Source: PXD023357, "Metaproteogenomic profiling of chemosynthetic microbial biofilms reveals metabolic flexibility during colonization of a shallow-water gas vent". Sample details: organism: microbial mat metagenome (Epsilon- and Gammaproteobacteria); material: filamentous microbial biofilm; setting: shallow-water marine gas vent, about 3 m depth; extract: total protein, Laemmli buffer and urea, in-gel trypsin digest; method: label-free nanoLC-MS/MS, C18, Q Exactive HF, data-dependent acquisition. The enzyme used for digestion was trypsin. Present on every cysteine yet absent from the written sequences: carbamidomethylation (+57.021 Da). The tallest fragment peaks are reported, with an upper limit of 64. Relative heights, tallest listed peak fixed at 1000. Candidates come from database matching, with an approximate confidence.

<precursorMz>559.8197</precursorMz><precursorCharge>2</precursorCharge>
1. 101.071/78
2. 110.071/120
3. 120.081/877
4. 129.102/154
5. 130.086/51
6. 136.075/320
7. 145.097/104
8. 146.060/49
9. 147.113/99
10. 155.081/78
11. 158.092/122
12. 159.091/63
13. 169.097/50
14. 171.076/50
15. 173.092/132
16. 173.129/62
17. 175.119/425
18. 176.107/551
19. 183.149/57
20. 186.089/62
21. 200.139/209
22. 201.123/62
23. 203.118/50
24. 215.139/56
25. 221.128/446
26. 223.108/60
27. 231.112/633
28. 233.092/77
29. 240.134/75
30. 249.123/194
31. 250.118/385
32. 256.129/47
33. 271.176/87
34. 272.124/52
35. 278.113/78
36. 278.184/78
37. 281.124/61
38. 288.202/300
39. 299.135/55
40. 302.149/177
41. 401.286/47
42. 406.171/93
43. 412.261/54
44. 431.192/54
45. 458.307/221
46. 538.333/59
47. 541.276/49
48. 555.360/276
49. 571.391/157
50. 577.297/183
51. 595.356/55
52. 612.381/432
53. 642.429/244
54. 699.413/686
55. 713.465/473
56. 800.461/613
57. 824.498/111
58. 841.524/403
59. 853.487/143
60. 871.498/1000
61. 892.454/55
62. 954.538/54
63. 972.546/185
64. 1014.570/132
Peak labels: 175.119 -> y1, 288.202 -> y2, 401.286 -> y3, 458.307 -> y4, 571.391 -> y5, 642.429 -> y6, 713.465 -> y7, 841.524 -> y8, 278.113 -> b2, 406.171 -> b3, 158.092 -> y1-NH3, 271.176 -> y2-NH3, 824.498 -> y8-NH3, 250.118 -> a2, 101.071 -> imm Q, 136.075 -> imm Y
Assignment: NYQAALGILR [0.99]
Modified residues: none; Elemental formula: C50H83N15O14; Calculated mass: 1117.6244 Da; Matched intensity: 28%; Order not fixed by the main ion series: N1-Y2